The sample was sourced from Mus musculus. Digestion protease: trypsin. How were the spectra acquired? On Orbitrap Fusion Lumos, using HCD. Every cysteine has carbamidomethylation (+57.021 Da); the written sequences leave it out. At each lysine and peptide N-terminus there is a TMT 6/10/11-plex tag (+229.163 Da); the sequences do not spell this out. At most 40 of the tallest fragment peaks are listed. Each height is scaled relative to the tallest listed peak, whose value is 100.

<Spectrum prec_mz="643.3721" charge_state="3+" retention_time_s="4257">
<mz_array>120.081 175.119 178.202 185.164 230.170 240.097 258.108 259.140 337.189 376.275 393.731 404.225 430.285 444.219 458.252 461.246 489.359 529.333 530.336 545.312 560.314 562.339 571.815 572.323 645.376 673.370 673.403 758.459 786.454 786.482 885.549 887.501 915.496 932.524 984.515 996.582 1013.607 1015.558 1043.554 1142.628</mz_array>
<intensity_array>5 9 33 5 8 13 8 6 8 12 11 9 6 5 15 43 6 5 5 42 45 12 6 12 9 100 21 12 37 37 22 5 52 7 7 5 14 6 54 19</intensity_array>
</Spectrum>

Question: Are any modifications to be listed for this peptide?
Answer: No, none.

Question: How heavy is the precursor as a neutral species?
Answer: The neutral mass is 1927.094 Da, from (m/z − 1.00728) × 3.

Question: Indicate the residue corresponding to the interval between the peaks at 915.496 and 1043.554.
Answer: It works out to 128.058, which fits glutamine (Q) (residue mass 128.059).

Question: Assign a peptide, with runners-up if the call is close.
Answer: SLDQIEQVILVGGATR [99%]

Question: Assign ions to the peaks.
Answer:
* 175.119 = y_1
* 230.170 = whole tag
* 240.097 = int EQ-H2O
* 258.108 = int EQ
* 259.140 = y_2-NH3
* 404.225 = y_4
* 430.285 = b_2
* 444.219 = y_5-NH3
* 461.246 = y_5
* 545.312 = b_3
* 560.314 = y_6
* 645.376 = a_4
* 673.370 = b_4
* 673.403 = y_7
* 758.459 = a_5
* 786.454 = b_5
* 786.482 = y_8
* 885.549 = y_9
* 887.501 = a_6
* 915.496 = b_6
* 996.582 = y_10-NH3
* 1013.607 = y_10
* 1015.558 = a_7
* 1043.554 = b_7
* 1142.628 = b_8

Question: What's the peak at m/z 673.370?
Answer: The peak at m/z 673.370 is b_4: the first 4 residues (SLDQ), charge 1+.